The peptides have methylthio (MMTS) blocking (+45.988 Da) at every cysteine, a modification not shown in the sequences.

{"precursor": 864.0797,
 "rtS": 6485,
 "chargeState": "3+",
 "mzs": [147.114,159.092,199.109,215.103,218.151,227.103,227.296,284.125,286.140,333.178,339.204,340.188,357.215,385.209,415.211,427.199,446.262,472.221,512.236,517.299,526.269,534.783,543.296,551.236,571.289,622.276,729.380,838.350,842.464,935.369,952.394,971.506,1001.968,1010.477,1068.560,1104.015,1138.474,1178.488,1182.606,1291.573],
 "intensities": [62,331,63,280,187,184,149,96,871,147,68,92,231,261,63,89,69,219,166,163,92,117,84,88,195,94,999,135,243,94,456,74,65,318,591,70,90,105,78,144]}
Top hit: VDAVWP[+15.9949]GWGHASENPELPDALDAK (0.40); or VDAVWPGW[+15.9949]GHASENPELPDALDAK (0.20); or VDAVWPGWGH[+15.9949]ASENPELPDALDAK (0.15)
Too few site-determining ions to place the modification firmly.
Measured neutral mass: 2589.217 Da
Peak identities for the first candidate:
mz,ion
147.114,y1 +K
218.151,y2 +A
333.178,y3 +D
446.262,y4 +L
517.299,y5 +A
729.380,y7 +PD
842.464,y8 +L
971.506,y9 +E
1068.560,y10 +P
534.783,y10²⁺
1182.606,y11 +N
1010.477,y19²⁺
215.103,b2 +VD
286.140,b3 +A
385.209,b4 +V
571.289,b5 +W
526.269,y10-NH3²⁺
1001.968,y19-NH3²⁺
357.215,a4
543.296,a5
199.109,int PE-CO
227.103,int PE
284.125,int PDA
340.188,int PEL
472.221,int DAVW
512.236,int PDALD
551.236,int P[+15.9949]GWGH
622.276,int P[+15.9949]GWGHA
159.092,Imm-W

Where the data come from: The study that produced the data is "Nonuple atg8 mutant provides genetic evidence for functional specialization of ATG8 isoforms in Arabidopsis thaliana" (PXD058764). The material is from Arabidopsis thaliana. The peptides result from digestion with trypsin. Instrument = Orbitrap Exploris 480; fragmentation = HCD.